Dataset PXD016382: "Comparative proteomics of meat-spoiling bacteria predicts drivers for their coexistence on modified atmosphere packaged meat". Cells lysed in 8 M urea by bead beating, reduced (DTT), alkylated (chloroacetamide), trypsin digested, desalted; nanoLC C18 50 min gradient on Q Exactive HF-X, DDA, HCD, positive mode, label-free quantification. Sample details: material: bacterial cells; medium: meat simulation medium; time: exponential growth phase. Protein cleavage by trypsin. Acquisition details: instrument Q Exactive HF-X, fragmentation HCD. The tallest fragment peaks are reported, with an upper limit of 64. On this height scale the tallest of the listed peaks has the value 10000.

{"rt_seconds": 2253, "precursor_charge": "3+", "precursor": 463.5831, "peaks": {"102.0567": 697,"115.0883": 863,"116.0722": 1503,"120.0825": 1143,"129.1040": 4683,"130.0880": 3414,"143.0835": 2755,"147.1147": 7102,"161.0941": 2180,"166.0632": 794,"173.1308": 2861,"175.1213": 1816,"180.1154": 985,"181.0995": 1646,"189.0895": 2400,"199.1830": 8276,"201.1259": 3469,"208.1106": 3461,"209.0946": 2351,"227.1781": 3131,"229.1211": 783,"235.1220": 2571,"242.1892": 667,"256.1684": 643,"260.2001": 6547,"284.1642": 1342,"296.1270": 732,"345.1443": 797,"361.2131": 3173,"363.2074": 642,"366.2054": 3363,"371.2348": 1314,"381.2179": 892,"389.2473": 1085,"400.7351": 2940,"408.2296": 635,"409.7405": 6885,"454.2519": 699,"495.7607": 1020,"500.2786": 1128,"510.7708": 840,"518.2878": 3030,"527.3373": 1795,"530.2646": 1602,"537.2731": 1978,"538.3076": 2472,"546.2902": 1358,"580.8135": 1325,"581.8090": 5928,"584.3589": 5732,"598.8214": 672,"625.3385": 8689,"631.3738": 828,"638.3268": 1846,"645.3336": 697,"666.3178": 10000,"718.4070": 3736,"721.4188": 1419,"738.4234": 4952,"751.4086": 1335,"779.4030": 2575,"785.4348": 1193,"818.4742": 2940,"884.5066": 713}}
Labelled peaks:
175.1213: y1
530.2646: y4
495.7607: y8^2+
580.8135: y10^2+
645.3336: y11^2+
229.1211: b2
381.2179: b4-H2O
201.1259: a2
102.0567: E immonium
120.0825: F immonium
Putative peptide: VEGIFNAKPEER
Conf.: 90%
Other contenders: none in contention
Calculated mass: 1387.7096 Da; Error: +12.9 ppm; Explained intensity: 8%; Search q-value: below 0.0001; Neutral mass: 1387.727 Da